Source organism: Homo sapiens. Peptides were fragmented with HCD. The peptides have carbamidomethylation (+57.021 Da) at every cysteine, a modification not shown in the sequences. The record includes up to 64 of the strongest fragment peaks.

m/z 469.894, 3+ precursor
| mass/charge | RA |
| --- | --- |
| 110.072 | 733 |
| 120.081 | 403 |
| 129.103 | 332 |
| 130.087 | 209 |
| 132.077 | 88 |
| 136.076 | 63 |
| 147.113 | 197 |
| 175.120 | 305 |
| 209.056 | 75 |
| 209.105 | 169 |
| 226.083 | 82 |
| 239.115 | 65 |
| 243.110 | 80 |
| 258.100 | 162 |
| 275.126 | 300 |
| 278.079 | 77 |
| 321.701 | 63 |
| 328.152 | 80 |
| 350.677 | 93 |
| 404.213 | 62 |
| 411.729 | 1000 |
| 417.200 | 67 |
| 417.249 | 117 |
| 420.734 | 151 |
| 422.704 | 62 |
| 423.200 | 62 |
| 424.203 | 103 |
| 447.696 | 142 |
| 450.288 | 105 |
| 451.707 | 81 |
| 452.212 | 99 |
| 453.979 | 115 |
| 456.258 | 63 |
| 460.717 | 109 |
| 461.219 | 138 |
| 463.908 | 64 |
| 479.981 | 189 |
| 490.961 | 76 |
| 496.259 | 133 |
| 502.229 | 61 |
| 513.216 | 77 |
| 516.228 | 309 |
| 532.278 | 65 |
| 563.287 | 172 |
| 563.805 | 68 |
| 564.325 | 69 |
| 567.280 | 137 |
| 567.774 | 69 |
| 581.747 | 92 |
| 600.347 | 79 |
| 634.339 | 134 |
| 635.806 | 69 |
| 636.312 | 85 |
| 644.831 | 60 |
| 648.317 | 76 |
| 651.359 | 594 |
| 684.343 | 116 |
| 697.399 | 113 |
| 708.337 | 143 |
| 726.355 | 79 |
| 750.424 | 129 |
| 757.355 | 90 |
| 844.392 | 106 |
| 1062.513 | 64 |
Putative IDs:
#1 HHAAFSGHGEMVK | near certain
Calculated mass: 1406.6514 Da
From protein: Serine/threonine-protein phosphatase 6 regulatory ankyrin repeat subunit A (ANKRD28, O15084)
Residues: 145-157
Precursor neutral mass: 1406.660 Da
Order taken from the database: S6-G7
Labelled peaks: 147.113 y1+; 563.287 y5+; 350.677 y6++; 422.704 y8++; 1062.513 y10+; 567.280 y11++; 635.806 y12++; 424.203 y12+++; 275.126 b2+; 417.200 b4+; 209.105 b4++; 423.200 b8++; 451.707 b9++; 516.228 b10++; 581.747 b11++; 129.103 y1-H2O+; 130.087 y1-NH3+; 328.152 b3-H2O+; 110.072 immonium H; 120.081 immonium F; 636.312 y12++ isotope